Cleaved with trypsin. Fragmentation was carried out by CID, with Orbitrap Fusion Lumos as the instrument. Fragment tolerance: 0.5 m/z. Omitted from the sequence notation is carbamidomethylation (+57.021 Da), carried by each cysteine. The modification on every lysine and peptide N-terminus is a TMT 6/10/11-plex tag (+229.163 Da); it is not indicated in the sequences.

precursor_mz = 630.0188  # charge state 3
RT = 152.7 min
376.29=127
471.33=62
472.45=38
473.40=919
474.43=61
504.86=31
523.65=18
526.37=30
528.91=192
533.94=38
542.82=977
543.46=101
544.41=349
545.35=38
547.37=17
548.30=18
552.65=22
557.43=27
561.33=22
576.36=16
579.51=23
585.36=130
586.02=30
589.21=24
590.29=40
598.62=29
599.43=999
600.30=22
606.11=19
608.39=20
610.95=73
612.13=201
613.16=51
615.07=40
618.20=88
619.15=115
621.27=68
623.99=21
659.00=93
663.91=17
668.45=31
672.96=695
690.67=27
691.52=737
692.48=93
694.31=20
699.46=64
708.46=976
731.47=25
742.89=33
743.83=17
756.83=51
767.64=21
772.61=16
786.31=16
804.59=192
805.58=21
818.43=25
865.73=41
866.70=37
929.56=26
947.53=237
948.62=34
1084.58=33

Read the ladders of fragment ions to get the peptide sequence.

The precursor sits at m/z 630.0188 with charge 3+, so the neutral mass is 1887.035 Da.

y series, reading in from the C-terminus, initial value water plus a proton (19.018):
y1 376.29: +357.27 = K(+229.16)
y2 473.40: +97.11 = P
y3 544.41: +71.01 = A
y4 691.52: +147.11 = F
y5 804.59: +113.07 = L/I
Final y -> MH+: 1083.45 = a stretch of undetermined residues

Take a proton (1.007) as the start and read the b series from the N-terminus:
b? 731.47: +730.46 = a stretch of undetermined residues
b? 818.43: +86.96 = S
b? 947.53: +129.10 = E
b? 1084.58: +137.05 = H

So far the sequence reads [gap 730.46]SEHLFAPK, with masses in place of the unread parts. Any L could be I.

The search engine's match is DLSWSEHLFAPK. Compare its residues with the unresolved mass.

730.46: (+229.16)-DLSW, 730.385 by calculation
Total: 1887.030 Da calculated, 1887.035 Da from the precursor.

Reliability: almost certain, 99%
Assigned peaks:
m/z 376.29: y_1
m/z 471.33: y_6^2
m/z 473.40: y_2
m/z 526.37: y_3-H2O
m/z 542.82: b_7^2
m/z 544.41: y_3
m/z 579.51: y_8^2
m/z 599.43: b_8^2
m/z 691.52: y_4
m/z 692.48: y_4 isotope
m/z 708.46: b_10^2
m/z 731.47: b_4
m/z 804.59: y_5
m/z 805.58: y_5 isotope
m/z 818.43: b_5
m/z 929.56: b_6-H2O
m/z 947.53: b_6
m/z 948.62: b_6 isotope
m/z 1084.58: b_7